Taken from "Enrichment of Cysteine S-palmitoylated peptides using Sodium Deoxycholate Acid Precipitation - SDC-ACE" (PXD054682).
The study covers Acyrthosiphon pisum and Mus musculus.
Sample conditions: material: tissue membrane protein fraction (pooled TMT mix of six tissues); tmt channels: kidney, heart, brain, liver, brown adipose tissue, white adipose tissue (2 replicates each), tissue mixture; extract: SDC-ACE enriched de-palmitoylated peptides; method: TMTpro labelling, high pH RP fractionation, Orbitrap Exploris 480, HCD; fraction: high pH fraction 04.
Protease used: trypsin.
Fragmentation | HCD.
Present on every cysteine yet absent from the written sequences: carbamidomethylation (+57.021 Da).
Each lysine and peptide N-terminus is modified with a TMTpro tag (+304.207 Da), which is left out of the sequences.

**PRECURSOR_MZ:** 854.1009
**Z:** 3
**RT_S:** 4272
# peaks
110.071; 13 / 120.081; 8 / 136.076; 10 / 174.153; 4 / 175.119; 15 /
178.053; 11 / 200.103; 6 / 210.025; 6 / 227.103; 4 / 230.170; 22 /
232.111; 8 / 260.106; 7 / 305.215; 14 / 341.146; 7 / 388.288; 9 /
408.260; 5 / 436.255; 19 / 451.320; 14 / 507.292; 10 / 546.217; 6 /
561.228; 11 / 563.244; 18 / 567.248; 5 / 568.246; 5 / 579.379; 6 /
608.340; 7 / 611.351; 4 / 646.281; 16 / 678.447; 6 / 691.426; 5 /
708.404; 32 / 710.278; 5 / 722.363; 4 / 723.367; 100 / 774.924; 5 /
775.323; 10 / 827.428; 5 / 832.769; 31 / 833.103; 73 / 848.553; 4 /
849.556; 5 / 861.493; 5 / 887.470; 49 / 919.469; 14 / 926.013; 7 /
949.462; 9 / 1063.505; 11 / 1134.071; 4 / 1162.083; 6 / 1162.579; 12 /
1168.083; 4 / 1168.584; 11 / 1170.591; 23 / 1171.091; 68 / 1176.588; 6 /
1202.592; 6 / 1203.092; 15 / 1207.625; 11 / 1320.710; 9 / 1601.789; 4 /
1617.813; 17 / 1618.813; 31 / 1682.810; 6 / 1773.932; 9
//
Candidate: MATDPENIIKEM(ox)PMCR (0.98)
PTMs: oxidation on M12
Monoisotopic mass: 2559.2815 Da
Bond coverage: 11 of 15
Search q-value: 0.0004
Protein: Synaptophysin (Syp, Q62277)
Location: 170-185
Species: Mus musculus
Order not shown by the fragments: P5-E6, I9-K10, P13-C15
What each peak is:
- y1, 175.119
- intact tag, 305.215
- int PEN, 341.146
- a1, 408.260
- b1, 436.255
- b2, 507.292
- y4-NH3, 546.217
- y4, 563.244
- b3, 608.340
- y5-CH4SO, 646.281
- y5, 710.278
- b4, 723.367
- y6-CH4SO, 775.323
- precursor-CH4SO 3+, 832.769
- precursor-CH4SO 3+ iso1, 833.103
- b10 2+, 861.493
- y12-CH4SO 2+, 887.470
- y12 2+, 919.469
- b11 2+, 926.013
- b6, 949.462
- b7, 1063.505
- b8, 1176.588
- y7-CH4SO, 1207.625
- y8-CH4SO, 1320.710
- y12-CH4SO, 1773.932